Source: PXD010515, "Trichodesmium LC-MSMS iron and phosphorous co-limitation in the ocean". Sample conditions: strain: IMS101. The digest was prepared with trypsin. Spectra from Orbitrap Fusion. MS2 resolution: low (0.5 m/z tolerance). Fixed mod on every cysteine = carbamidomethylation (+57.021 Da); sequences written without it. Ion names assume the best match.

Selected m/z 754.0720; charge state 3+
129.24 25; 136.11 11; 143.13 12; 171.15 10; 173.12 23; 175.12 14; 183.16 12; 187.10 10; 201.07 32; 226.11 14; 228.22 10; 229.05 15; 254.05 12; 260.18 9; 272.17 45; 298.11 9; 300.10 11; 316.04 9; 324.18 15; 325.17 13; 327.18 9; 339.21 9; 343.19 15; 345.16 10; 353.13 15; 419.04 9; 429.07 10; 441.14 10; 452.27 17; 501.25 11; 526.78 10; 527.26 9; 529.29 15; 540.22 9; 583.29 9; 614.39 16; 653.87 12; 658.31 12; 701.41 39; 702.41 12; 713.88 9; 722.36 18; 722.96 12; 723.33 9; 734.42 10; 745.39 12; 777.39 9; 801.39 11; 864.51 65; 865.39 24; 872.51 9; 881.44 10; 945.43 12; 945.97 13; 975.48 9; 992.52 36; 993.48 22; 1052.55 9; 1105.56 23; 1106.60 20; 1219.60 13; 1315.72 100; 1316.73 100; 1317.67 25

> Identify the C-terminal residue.
Arginine, written R.

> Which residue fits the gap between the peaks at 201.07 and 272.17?
The residue mass of alanine (A) is 71.04, which matches the gap of 71.10.

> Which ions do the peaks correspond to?
175.12 → y1
501.25 → y4
614.39 → y5
701.41 → y6
864.51 → y7
992.52 → y8
1105.56 → y9
1315.72 → y11
722.36 → y12++
881.44 → y15++
945.97 → y16++
201.07 → b2
272.17 → b3
945.43 → b9
975.48 → y8-NH3
254.05 → b3-H2O
353.13 → b4-H2O
173.12 → a2
343.19 → a4
658.31 → y11++ or a7
136.11 → immonium Y
702.41 → y6 M+1
865.39 → y7 M+1
993.48 → y8 M+1
1316.73 → y11 M+1

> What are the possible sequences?
EAAVEEGMKPLLQYSLNLVR
Estimated confidence: 0.99